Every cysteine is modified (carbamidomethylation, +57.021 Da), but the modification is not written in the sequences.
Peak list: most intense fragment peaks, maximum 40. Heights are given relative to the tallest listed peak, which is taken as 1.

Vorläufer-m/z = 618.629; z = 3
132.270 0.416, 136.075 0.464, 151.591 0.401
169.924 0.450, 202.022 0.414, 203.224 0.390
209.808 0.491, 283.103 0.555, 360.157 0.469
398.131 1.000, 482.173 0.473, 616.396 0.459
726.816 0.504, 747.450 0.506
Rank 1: (-17.03)-QGNDFVFDNSPDFLKK, probability 60%; else something unlisted, probability 40%
Labelled peaks: 283.103 (b3), 360.157 (internal PDF), 398.131 (b4), 747.450 (y6)

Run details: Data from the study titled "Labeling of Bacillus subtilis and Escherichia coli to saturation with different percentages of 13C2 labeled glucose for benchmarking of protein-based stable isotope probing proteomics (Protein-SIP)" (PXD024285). The study's record names Escherichia coli and Bacillus subtilis subsp. subtilis 6051-HGW. Conditions of this sample: strain: ATCC 6051; material: cells; medium: Bacillus minimal medium with glucose; treatment: glucose-2-13C labeling; dose: 0% 13C2 glucose (natural abundance). Proteins were digested with trypsin. Measured on Q Exactive Plus (HCD).